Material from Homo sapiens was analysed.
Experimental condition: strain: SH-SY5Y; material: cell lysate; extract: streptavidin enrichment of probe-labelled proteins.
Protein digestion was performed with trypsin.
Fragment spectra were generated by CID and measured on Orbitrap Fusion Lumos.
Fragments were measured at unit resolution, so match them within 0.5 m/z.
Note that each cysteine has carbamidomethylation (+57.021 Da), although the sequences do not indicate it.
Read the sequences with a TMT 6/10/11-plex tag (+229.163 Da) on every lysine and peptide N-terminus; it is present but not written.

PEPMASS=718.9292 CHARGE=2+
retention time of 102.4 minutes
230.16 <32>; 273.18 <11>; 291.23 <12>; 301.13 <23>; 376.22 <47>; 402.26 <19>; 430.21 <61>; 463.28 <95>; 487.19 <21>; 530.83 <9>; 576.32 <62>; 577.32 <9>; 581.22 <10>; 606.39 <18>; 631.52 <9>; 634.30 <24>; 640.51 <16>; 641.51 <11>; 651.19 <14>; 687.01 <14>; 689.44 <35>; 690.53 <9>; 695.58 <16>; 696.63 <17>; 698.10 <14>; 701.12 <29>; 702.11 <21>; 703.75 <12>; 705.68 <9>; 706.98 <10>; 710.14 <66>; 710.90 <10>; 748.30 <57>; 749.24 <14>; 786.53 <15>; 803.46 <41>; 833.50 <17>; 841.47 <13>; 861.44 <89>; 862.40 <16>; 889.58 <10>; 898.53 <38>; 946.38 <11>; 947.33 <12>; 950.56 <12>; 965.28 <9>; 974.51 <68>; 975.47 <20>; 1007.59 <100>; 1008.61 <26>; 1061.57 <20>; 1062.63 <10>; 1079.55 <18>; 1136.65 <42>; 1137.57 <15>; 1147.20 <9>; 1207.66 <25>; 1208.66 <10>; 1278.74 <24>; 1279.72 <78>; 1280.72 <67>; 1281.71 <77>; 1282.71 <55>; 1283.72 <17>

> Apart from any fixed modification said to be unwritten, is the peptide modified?
None to report.

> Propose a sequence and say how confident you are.
AEGFNLLSK 99%

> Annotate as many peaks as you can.
| m/z | ion |
|---|---|
| 376.22 | y1 |
| 463.28 | y2 |
| 576.32 | y3 |
| 689.44 | y4 |
| 803.46 | y5 |
| 950.56 | y6 |
| 1007.59 | y7 |
| 1136.65 | y8 |
| 301.13 | b1 |
| 430.21 | b2 |
| 487.19 | b3 |
| 634.30 | b4 |
| 748.30 | b5 |
| 861.44 | b6 |
| 974.51 | b7 |
| 1061.57 | b8 |
| 273.18 | a1 |
| 402.26 | a2 |
| 710.14 | prec-H2O 2+ |
| 577.32 | y3 isotope |
| 690.53 | y4 isotope |
| 749.24 | b5 isotope |
| 862.40 | b6 isotope |
| 975.47 | b7 isotope |
| 1008.61 | y7 isotope |
| 1062.63 | b8 isotope |
| 1137.57 | y8 isotope |

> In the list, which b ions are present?
b1, b2, b3, b4, b5, b6, b7 and b8.

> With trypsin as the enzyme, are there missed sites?
No.

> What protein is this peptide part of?
Putative nucleotidyltransferase MAB21L1 (MAB21L1, Q13394), residues 205 to 213 (not unique: other genes encoding it, 1).

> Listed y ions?
y1, y2, y3, y4, y5, y6, y7 and y8.